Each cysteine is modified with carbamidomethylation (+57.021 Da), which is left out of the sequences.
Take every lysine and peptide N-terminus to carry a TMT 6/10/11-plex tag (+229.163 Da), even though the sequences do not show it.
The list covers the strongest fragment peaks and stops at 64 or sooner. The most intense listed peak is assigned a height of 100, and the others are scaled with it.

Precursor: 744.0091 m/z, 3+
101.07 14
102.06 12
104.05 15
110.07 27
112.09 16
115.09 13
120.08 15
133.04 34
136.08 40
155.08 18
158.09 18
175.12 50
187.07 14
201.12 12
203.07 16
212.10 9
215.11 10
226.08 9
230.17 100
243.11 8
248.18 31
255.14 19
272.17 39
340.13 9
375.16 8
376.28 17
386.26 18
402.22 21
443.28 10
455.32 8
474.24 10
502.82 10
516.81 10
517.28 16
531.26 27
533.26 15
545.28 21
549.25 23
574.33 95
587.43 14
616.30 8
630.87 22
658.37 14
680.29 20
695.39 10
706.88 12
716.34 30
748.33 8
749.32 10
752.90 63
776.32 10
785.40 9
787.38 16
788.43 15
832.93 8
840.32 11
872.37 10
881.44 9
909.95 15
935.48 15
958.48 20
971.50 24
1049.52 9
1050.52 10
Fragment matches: 101.07 = immonium Q | 104.05 = immonium M | 112.09 = immonium R-NH3 | 133.04 = immonium C(cam) | 136.08 = immonium Y | 158.09 = y1-NH3 | 175.12 = y1 | 230.17 = whole tag | 255.14 = y2-NH3 | 272.17 = y2 | 402.22 = b2 | 533.26 = b3 | 545.28 = y4 | 616.30 = b4-CH4SO | 658.37 = y5 | 680.29 = b4 | 776.32 = b5-CH4SO | 840.32 = b5 | 935.48 = y8 | 1049.52 = y9 | 1050.52 = y9+i
Proposed peptides: {"GDMM[Oxidation]CVNQNGGYLCIPR": "tentative, 60%", "GDM[Oxidation]MCVNQNGGYLCIPR": "tentative, 40%"}
Taxon: Mus musculus
Neutral mass: 2229.005 Da

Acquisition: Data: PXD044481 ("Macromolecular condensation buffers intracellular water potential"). The sample was obtained from Mus musculus. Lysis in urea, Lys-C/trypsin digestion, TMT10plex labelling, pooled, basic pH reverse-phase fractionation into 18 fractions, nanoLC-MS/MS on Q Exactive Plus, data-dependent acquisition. Conditions of this sample: material: primary lung fibroblasts; tmt channels: control, hypoosmotic, hyperosmotic, low temperature, high temperature (duplicates) mixed in one run. Proteins were digested with trypsin. Fragmentation: HCD.